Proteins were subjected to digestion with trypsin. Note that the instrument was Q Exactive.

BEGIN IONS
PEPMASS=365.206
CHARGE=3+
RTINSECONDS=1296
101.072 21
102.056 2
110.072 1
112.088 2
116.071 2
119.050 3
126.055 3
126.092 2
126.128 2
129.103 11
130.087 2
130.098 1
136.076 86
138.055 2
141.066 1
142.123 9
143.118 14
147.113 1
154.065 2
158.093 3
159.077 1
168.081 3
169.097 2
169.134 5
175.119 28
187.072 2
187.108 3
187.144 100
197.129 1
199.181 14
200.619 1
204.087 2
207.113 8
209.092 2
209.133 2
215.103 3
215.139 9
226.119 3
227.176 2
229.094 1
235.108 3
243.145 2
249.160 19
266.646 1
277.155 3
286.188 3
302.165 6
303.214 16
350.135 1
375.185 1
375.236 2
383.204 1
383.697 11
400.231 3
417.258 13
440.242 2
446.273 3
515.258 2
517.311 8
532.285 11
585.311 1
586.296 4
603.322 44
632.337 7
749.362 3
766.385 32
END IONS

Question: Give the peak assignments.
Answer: y1 +R at 175.119, y2 +K at 303.214, y3 +N at 417.258, y3 2+ at 209.133, y4 +N[+0.9840] at 532.285, y4 2+ at 266.646, y5 +A at 603.322, y5 2+ at 302.165, y6 +Y at 766.385, y6 2+ at 383.697, y7 2+ +I at 440.242, b2 +TL at 215.139, y1-NH3 at 158.093, y2-NH3 at 286.188, y3-NH3 at 400.231, y3-NH3 2+ at 200.619, y4-NH3 at 515.258, y5-NH3 at 586.296, y6-NH3 at 749.362, y6-NH3 2+ at 375.185, b2-H2O at 197.129, a2 at 187.144, internal AN[+0.9840]-CO at 159.077, internal AN[+0.9840] at 187.072, internal LI-CO at 199.181, internal YA-CO at 207.113, internal LI at 227.176, internal YA at 235.108, internal NK at 243.145, internal IY-CO at 249.160, internal IY at 277.155, internal YAN[+0.9840] at 350.135, immonium R-NH3 at 112.088, immonium Y at 136.076

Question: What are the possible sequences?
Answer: TLIYAN[+0.9840]NKR
Match probability: 98%

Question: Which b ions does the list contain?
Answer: b2.

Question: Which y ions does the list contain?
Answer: y1, y2, y3, y4, y5, y6 and y7.

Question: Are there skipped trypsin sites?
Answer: 1 missed, following K8.

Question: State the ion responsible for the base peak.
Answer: m/z 187.144 is a2: the first 2 residues (TL), charge 1+, minus CO.